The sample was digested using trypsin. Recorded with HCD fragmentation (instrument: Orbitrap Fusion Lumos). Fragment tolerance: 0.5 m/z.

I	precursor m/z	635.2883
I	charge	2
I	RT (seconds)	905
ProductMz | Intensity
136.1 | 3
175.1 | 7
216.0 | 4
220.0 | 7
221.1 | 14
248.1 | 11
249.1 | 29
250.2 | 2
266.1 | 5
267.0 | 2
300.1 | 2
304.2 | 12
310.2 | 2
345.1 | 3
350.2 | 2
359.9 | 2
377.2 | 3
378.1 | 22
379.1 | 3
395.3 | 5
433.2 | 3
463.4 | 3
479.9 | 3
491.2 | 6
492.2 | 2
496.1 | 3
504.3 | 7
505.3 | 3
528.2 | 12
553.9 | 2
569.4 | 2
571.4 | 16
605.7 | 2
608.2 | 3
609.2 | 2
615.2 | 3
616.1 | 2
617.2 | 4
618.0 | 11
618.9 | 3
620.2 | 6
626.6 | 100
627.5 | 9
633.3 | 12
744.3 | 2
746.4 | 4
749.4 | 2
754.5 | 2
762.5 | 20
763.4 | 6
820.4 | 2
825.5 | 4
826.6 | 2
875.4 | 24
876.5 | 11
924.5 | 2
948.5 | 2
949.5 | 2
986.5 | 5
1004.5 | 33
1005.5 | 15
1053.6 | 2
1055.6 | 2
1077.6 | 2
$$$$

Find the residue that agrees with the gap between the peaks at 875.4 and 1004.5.
Here the gap is 129.1, a match for glutamate (E) with its residue mass of 129.0.

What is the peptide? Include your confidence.
QHELEEAEER, 99%

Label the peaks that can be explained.
175.1 is y1+, 304.2 is y2+, 433.2 is y3+, 504.3 is y4+, 633.3 is y5+, 762.5 is y6+, 875.4 is y7+, 1004.5 is y8+, 571.4 is y9++, 266.1 is b2+, 395.3 is b3+, 744.3 is y6-H2O+, 986.5 is y8-H2O+, 248.1 is b2-H2O+, 249.1 is b2-NH3+, 377.2 is b3-H2O+, 378.1 is b3-NH3+, 491.2 is b4-NH3+, 620.2 is b5-NH3+, 749.4 is b6-NH3+, 820.4 is b7-NH3+, 948.5 is b8-H2O+, 626.6 is precursor-H2O++, 379.1 is b3-NH3+ iso1, 492.2 is b4-NH3+ iso1, 505.3 is y4+ iso1, 763.4 is y6+ iso1, 876.5 is y7+ iso1, 1005.5 is y8+ iso1

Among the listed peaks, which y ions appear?
y1, y2, y3, y4, y5, y6, y7, y8 and y9.